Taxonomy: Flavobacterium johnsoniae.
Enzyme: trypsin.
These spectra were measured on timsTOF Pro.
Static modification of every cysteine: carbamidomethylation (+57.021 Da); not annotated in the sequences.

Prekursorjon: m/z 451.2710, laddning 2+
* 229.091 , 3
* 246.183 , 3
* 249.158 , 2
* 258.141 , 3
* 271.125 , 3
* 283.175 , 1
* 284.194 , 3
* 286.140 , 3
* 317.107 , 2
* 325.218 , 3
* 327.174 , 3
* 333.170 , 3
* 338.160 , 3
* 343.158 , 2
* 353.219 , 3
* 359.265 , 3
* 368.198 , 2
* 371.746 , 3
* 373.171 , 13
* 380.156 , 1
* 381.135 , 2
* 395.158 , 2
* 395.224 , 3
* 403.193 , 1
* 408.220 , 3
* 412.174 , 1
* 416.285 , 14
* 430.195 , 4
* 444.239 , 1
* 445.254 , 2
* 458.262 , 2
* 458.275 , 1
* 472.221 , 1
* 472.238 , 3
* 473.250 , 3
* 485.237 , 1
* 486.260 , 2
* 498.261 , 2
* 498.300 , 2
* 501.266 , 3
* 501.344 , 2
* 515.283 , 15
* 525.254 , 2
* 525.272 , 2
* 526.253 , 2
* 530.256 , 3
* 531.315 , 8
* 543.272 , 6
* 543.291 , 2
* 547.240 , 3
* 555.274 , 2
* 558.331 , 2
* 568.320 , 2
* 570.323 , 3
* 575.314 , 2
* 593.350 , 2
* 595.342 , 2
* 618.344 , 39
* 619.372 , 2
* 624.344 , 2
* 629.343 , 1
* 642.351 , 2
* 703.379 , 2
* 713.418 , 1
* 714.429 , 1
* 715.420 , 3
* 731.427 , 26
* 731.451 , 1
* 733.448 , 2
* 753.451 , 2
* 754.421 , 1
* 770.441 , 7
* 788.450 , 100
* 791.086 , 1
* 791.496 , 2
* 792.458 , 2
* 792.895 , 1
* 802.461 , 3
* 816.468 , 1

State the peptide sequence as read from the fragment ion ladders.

The neutral mass of the precursor (m/z 451.2710, 2+) is 900.527 Da.

y ladder from the C-terminus, baseline water + proton = 19.018:
y2 246.183: +227.165 = tentatively K + V, order unknown
y3 359.265: +113.082 = L/I
y4 416.285: +57.020 = G
y5 531.315: +115.030 = D
y6 618.344: +87.029 = S
y7 731.427: +113.083 = L/I
y8 788.450: +57.023 = G
MH+ minus the last y ion: 113.08 = L/I

We read the b series from the N-terminus, starting from a proton (1.007):
b? 284.194: +283.187 = residues not identified by this step
b? 486.260: +202.066 = tentatively A + M, or D + S, order unknown
b? 543.272: +57.012 = G
Last b ion to MH+ minus water: 340.25 = residues not identified by this step

These steps get as far as LGLSDGL<gap 227.165>, leaving the gaps open. L stands for leucine or isoleucine, which have the same mass.

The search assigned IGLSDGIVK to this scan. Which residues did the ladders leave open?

227.165 Da is VK, whose residues add up to 227.163.
Whole peptide: calculated 900.528 Da, measured 900.527.

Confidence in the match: 99%
Peak assignments: 246.183 [y2+], 284.194 [b3+], 286.140 [internal-DGI], 353.219 [b4-H2O+], 359.265 [y3+], 373.171 [internal-GLSD], 416.285 [y4+], 458.262 [a5+], 486.260 [b5+], 515.283 [a6+], 525.272 [b6-H2O+], 531.315 [y5+], 543.272 [b6+], 618.344 [y6+], 713.418 [y7-H2O+], 731.427 [y7+], 770.441 [y8-H2O+], 788.450 [y8+]